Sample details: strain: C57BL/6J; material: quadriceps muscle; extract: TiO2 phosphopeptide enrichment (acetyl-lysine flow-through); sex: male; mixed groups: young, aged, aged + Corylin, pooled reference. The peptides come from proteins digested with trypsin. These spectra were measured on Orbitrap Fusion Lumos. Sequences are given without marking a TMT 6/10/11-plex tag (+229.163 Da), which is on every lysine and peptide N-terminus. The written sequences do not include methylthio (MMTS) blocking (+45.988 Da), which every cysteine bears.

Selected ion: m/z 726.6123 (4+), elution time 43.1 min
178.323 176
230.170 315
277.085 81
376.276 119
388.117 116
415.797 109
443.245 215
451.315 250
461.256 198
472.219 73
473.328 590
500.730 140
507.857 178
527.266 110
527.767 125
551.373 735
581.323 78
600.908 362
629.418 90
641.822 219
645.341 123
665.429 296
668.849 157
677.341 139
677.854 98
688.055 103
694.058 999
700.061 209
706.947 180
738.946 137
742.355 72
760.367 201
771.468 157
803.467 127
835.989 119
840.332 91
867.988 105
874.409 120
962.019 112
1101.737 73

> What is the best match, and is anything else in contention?
SGSPSDNS(ph)GAEEM(ox)EVSLAKPK
Confidence: 98%

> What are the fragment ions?
ion	m/z
y1	376.276
y2	473.328
y3^2	415.797
y4^2	451.315
y5^2	507.857
y6	1101.737
y6^2	551.373
y7^2	600.908
y8^2	665.429
y9^2	738.946
y10^2	803.467
y11^2	867.988
y14^3	677.341
b3	461.256
b5	645.341
b6	760.367
b7	874.409
y9-64^2	706.947
y10-64^2	771.468
y11-64^2	835.989
b3-18	443.245
b6-18	742.355
int EM(ox)	277.085
int SLAK	629.418
cleaved tag	230.170

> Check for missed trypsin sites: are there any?
No, none.

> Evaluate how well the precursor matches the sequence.
Theory gives m/z 726.6133; the error is then -1.3 ppm.